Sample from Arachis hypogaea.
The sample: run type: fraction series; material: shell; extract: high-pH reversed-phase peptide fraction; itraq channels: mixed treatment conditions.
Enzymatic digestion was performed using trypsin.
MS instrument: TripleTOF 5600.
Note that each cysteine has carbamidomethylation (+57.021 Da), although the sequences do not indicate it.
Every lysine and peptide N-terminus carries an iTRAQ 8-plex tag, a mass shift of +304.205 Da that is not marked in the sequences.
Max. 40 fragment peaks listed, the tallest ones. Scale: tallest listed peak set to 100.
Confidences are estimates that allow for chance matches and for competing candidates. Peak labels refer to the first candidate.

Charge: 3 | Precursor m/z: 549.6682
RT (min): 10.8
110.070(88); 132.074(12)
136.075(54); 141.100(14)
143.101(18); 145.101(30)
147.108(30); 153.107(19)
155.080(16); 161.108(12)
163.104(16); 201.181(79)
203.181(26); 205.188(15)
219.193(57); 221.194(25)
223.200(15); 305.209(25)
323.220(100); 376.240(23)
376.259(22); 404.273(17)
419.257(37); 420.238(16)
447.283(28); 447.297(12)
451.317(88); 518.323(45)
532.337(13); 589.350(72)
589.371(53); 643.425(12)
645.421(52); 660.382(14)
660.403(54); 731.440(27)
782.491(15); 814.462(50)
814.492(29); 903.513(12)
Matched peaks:
  323.220 y3^2
  451.317 y1
  660.403 b5
  589.371 b4
  645.421 y3
  814.462 b7-H2O
  518.323 b3
  447.283 b2
  731.440 b6
  903.513 b8
Match: AAAAAATAVPPK (confidence 0.99)
Theoretical neutral mass: 1645.9977 Da
Cleavages seen: 8 of 11
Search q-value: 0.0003